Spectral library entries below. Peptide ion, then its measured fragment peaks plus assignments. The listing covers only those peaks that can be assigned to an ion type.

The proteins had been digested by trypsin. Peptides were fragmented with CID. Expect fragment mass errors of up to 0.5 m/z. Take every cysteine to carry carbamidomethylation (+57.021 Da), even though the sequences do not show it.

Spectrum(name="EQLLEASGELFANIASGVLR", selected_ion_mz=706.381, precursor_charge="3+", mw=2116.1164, peaks=[(288.12, 29, "y2+"), (353.01, 12, "b3-H2O+"), (387.14, 10, "y3+"), (444.12, 61, "y4+"), (445.08, 25, "y4+ M+1"), (531.10, 59, "y5+"), (532.09, 24, "y5+ M+1"), (595.12, 25, "b5-H2O+"), (596.15, 11, "b5-H2O+ M+1"), (602.16, 90, "y6+"), (603.13, 32, "y6+ M+1"), (613.06, 19, "b5+"), (644.73, 22, "b12++"), (673.71, 10, "y13++"), (752.98, 39, "y15++"), (758.40, 100, "b14++"), (794.28, 65, "b15++"), (817.85, 38, "y16++"), (828.30, 18, "b8+"), (829.21, 23, "y8+"), (837.40, 51, "b16++"), (874.00, 13, "y17++"), (900.29, 15, "y9+"), (901.34, 10, "y9+ M+1"), (915.83, 56, "b18++"), (971.89, 47, "b19++")])
Match probability: 99%